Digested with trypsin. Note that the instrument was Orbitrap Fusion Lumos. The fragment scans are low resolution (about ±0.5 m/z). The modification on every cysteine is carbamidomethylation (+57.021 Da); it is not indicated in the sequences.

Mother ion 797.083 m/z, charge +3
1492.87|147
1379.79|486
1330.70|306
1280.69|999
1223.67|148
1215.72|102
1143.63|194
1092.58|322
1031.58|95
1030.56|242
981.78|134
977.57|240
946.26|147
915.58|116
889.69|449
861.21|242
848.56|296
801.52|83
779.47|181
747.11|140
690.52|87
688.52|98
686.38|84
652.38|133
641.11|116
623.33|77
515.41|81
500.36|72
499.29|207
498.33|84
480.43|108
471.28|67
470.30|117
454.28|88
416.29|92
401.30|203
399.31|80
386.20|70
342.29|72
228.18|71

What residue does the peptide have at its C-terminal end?
R, that is, arginine.

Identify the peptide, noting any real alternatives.
LGGAEAIGPMLVGMDEPVHVLQR
Confidence: 99%

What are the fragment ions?
228.18,b3+
399.31,y3-NH3+
416.29,y3+
498.33,y4-NH3+ or y13+++
499.29,b6+
500.36,b6+ iso1
515.41,y4+
641.11,y11++
652.38,y5+
690.52,y12++
747.11,y13++
848.56,y7+
861.21,y15++
889.69,y16++
946.26,y17++
977.57,y8+
981.78,y18++
1092.58,y9+
1223.67,y10+
1280.69,y11+
1379.79,y12+
1492.87,y13+

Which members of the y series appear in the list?
y3, y4, y5, y7, y8, y9, y10, y11, y12, y13, y15, y16, y17 and y18.

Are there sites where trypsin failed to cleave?
No missed sites.

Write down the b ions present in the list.
b3 and b6.